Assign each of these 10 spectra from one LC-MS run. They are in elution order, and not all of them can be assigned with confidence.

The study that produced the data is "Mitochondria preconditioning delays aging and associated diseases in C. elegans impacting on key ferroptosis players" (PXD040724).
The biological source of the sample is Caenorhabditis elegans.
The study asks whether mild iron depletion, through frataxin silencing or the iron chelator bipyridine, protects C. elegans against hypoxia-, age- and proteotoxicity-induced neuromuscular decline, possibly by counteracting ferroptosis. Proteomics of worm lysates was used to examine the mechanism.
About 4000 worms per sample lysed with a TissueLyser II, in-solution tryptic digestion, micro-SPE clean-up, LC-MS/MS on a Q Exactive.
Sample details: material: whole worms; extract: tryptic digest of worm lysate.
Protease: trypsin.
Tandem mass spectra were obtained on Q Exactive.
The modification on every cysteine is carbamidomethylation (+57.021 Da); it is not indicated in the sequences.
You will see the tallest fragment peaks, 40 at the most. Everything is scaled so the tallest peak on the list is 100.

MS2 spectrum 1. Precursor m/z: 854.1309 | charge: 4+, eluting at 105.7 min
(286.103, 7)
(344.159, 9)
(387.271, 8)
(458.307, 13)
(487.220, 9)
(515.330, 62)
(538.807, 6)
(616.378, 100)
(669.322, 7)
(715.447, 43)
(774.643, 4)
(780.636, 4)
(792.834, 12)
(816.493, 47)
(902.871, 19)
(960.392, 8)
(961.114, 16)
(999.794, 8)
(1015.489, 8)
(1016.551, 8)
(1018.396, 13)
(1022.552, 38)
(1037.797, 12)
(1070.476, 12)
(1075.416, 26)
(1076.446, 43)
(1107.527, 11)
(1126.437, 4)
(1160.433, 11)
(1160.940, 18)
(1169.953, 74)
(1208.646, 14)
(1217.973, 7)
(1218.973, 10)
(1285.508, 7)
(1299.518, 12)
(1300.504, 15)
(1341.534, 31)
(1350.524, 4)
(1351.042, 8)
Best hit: STDDDGYGYFEDRRPSSNCDPYTVTGALVR (very likely, 90%)
Modified residues: only the fixed ones; Calculated monoisotopic mass: 3412.4902 Da
Labelled peaks: b3-H2O 286.103, y3 387.271, y4 458.307, y5 515.330, y10²⁺ 538.807, y6 616.378, y7 715.447, y8 816.493, b20-H2O²⁺ 1160.433, b20-NH3²⁺ 1160.940, b21²⁺ 1217.973, b22²⁺ 1299.518, b23-NH3²⁺ 1341.534

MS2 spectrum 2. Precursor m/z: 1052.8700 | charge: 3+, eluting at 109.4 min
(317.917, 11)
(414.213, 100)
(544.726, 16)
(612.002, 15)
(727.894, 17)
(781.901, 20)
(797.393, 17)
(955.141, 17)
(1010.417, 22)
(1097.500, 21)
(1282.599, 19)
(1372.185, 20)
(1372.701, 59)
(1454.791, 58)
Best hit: IYHPNVDEEGKFCLPIVTAENWKPATK (toss-up, 60%)
Labelled peaks: b3 414.213, y13²⁺ 727.894, b9 1097.500, b11 1282.599, y24²⁺ 1372.185, y13 1454.791

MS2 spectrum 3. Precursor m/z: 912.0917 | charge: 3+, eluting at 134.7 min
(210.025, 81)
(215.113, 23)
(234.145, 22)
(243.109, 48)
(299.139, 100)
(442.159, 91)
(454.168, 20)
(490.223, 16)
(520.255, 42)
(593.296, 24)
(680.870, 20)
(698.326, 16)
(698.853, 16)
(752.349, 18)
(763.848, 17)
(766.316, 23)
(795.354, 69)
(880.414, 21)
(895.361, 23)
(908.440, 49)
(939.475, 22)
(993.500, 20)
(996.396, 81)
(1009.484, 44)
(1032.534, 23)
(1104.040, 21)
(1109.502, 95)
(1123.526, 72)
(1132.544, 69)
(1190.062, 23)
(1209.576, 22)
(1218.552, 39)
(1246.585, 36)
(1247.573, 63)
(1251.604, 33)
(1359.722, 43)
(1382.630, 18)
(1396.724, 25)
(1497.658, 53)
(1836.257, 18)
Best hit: GGGAGGDGGGASDRVINQVLTEMDGMNAK (very likely, 90%)
Modified residues: none; Calculated monoisotopic mass: 2733.2446 Da
Labelled peaks: a4 215.113, b4 243.109, b7-H2O 454.168, y5 520.255, b18²⁺ 763.848, y7 766.316, y8 895.361, y9 996.396, y10 1109.502, y22-NH3²⁺ 1123.526, y24-NH3²⁺ 1209.576, y25²⁺ 1246.585

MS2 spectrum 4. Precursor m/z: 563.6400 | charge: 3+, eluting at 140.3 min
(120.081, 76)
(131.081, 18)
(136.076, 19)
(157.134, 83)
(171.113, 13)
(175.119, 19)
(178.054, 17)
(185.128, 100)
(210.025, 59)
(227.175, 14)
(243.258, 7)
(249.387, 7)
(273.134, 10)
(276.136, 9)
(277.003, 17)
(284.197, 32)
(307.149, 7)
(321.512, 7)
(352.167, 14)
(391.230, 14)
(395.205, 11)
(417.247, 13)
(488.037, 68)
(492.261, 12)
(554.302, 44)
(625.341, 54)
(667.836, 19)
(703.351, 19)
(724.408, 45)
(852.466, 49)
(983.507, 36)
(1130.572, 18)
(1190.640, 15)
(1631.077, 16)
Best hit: ALVAGFFMQVAHLER (very likely, 90%)
Modified residues: none; Calculated monoisotopic mass: 1687.8868 Da
Labelled peaks: Imm-F 120.081, a2 157.134, internal-VA 171.113, y1 175.119, b2 185.128, internal-AGF 276.136, b3 284.197, internal-GFF 352.167, y3 417.247, y8²⁺ 492.261, y4 554.302, y5 625.341, y11²⁺ 667.836, y12²⁺ 703.351, y6 724.408, y7 852.466, y8 983.507, y9 1130.572

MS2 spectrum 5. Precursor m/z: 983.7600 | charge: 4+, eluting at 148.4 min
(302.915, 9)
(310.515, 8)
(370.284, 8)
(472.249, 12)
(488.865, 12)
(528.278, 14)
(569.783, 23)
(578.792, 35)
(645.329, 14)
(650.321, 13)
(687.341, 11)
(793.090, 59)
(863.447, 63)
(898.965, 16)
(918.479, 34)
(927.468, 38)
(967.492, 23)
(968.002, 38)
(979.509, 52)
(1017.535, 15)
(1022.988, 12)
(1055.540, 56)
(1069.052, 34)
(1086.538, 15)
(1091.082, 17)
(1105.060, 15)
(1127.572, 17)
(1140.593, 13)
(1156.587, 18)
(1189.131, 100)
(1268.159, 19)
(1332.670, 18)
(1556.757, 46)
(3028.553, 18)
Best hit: DTVRPNLMQTLEGTPVFVHAGPFANIAHGQSSILADK (very likely, 90%)
Modified residues: none; Calculated monoisotopic mass: 3931.0051 Da
Labelled peaks: b4 472.249, b9²⁺ 528.278, b10-H2O²⁺ 569.783, b10²⁺ 578.792, y19³⁺ 645.329, y17²⁺ 863.447, y18²⁺ 898.965, y9 918.479, b8 927.468, y19²⁺ 967.492, precursor-NH3⁴⁺ 979.509, b9 1055.540, b10 1156.587, b14 1556.757

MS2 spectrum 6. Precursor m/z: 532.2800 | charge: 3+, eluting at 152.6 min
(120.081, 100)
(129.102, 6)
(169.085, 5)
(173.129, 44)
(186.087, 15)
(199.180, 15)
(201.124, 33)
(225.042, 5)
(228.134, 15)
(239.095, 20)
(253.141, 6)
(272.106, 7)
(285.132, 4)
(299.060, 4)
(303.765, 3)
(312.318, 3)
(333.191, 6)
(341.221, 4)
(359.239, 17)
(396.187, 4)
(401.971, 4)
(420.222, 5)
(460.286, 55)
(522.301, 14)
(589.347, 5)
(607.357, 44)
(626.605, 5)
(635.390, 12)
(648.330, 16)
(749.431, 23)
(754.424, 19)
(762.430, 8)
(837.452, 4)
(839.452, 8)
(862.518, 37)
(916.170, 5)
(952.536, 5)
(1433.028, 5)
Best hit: ANLNIDEAFFTLAR (very likely, 90%)
Modified residues: none; Calculated monoisotopic mass: 1593.8151 Da
Labelled peaks: Imm-F 120.081, b2 186.087, internal-NL 228.134, y3 359.239, b4-NH3 396.187, y4 460.286, y5-H2O 589.347, y5 607.357, y6 754.424

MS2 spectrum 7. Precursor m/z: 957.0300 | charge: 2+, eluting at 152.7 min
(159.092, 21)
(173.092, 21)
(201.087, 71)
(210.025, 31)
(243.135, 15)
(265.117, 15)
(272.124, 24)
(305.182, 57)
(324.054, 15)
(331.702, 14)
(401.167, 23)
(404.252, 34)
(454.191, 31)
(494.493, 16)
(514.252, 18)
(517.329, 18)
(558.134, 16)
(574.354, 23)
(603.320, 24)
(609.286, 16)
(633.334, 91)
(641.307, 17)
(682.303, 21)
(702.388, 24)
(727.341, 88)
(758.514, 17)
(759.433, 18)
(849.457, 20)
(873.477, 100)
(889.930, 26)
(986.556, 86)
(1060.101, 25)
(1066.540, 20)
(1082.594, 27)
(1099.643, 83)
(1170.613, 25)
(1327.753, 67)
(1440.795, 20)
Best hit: unassigned

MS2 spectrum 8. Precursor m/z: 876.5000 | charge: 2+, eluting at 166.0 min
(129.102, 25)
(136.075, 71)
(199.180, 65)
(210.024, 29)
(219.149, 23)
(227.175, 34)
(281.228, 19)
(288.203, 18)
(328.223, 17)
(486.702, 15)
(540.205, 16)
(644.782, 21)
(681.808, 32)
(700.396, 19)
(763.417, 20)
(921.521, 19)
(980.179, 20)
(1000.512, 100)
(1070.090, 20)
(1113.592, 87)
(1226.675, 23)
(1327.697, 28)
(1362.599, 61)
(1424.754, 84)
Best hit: IITPTLLSEYAYVLR (very likely, 90%)
Modified residues: none; Calculated monoisotopic mass: 1750.9869 Da
Labelled peaks: Imm-Y 136.075, a2 199.180, b2 227.175, y2 288.203, b3 328.223, y13²⁺ 763.417, y8 1000.512, y9 1113.592, y10 1226.675

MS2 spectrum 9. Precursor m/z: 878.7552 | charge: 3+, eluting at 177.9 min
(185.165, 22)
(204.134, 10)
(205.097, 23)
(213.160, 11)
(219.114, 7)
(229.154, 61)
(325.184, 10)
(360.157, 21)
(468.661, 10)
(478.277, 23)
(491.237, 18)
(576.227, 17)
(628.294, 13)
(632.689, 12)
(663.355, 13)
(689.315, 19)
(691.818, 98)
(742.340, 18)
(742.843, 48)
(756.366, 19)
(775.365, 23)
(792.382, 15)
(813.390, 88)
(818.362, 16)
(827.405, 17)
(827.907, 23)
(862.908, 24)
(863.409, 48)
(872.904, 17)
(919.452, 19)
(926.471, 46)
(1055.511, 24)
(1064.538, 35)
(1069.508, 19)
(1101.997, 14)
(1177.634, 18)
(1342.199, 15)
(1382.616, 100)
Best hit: GFVENSYLAGLTPSEFFFHAMGGR (very likely, 90%)
Modified residues: none; Calculated monoisotopic mass: 2633.2373 Da
Labelled peaks: b2 205.097, y5 491.237, y6 628.294, y12²⁺ 691.818, y13²⁺ 742.340, y7 775.365, y15²⁺ 827.405, y15²⁺ iso1 827.907, y16²⁺ 862.908, y16²⁺ iso1 863.409, y17²⁺ 919.452, y9 1069.508, y12 1382.616

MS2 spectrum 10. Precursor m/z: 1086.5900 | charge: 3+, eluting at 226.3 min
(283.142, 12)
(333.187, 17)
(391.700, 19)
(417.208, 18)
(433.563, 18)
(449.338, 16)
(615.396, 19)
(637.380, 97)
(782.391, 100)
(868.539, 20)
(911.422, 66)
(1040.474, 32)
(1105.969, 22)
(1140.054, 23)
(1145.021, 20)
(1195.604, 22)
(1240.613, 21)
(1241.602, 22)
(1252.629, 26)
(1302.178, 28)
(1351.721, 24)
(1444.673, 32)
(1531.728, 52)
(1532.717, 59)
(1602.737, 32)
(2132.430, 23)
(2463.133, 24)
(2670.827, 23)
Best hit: TVKDLVVLLFETALLASGFSLEEPQSHASR (very likely, 90%)
Modified residues: none; Calculated monoisotopic mass: 3256.7343 Da
Labelled peaks: y3 333.187, y7²⁺ 391.700, y7 782.391, b8 868.539, y8 911.422, y9 1040.474, y22²⁺ 1195.604, y11 1240.613, y13 1444.673, y14 1531.728, y15 1602.737